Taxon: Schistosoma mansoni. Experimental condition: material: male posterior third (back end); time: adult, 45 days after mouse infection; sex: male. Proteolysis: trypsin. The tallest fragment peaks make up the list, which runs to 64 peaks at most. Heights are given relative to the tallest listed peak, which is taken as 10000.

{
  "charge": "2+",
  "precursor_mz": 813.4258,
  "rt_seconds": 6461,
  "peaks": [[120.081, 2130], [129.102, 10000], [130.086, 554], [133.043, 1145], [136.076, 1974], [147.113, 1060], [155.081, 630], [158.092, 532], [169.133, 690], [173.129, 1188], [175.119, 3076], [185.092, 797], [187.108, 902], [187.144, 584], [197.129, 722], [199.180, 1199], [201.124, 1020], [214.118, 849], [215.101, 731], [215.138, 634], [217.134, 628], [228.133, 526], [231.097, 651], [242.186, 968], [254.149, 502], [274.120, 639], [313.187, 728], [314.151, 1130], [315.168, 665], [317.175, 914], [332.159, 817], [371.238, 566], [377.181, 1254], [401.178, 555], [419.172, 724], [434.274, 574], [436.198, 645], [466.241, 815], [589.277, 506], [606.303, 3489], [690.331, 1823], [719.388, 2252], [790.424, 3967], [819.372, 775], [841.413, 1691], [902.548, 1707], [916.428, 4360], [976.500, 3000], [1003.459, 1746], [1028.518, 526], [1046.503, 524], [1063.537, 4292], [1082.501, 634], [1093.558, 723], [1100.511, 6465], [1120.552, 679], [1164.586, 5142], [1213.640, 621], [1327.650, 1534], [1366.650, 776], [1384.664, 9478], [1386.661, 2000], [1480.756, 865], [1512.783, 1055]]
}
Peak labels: 175.119 [y1 +R], 436.198 [y3 +TC(+57.02)], 606.303 [y5 +GL], 719.388 [y6 +I], 790.424 [y7 +A], 976.500 [y8 +W], 1063.537 [y9 +S], 1164.586 [y10 +T], 1327.650 [y11 +Y], 1384.664 [y12 +G], 242.186 [b2 +LK], 158.092 [y1-NH3], 419.172 [y3-NH3], 589.277 [y5-NH3], 1046.503 [y9-NH3], 1366.650 [y12-H2O], 187.144 [int(LT-CO)], 197.129 [int(LT-H2O)], 215.138 [int(LT)], 274.120 [int(SW)], 133.043 [imm. C(cam)], 136.076 [imm. Y]
Leading candidate: LKGYTSWAIGLTC(+57.02)R - 0.99
Modified residues: carbamidomethylation on C13
Calculated monoisotopic mass: 1624.8395 Da
Precursor error: -1.5 ppm
Share of listed intensity explained: 45%
Observed mass: 1624.837 Da